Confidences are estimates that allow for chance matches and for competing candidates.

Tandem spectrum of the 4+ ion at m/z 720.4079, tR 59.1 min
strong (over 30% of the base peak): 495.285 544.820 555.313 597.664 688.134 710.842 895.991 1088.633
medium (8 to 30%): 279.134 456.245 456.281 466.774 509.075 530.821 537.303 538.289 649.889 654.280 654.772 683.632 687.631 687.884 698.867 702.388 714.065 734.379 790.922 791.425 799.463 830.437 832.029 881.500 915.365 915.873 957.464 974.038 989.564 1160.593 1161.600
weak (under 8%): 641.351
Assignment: HVARVANALGVPIIADGGVQNSGHITKAL - fairly high
Mods: none
Elemental formula: C126H212N40O37
Theoretical neutral mass: 2877.5937 Da
Precursor error: +3.0 ppm
Intensity explained: 50%
Backbone bonds with an ion: 9 of 28
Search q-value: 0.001
From protein: Inosine-5'-monophosphate dehydrogenase (CHLRE_14g614300v5, A8JAP7)
Explained peaks: b(9) 2+ = 466.774, b(10) 2+ = 495.285, b(11) 2+ = 544.820, y(18) 3+ = 597.664, y(13) 2+ = 641.351, b(13) 2+ = 649.889, y(14) 2+ = 698.867, b(22) 3+ = 714.065, y(15) 2+ = 734.379, y(16) 2+ = 790.922, y(16) 2+ isotope = 791.425, b(16) 2+ = 799.463, y(27) 3+ = 881.500, y(18) 2+ = 895.991, y(20) 2+ = 974.038, b(10) = 989.564, b(11) = 1088.633

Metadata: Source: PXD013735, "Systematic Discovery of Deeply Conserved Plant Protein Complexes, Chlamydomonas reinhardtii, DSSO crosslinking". The origin of the sample is Chlamydomonas reinhardtii. Protein digestion was performed with chymotrypsin. Instrument: Orbitrap Fusion Lumos (fragmentation by CID).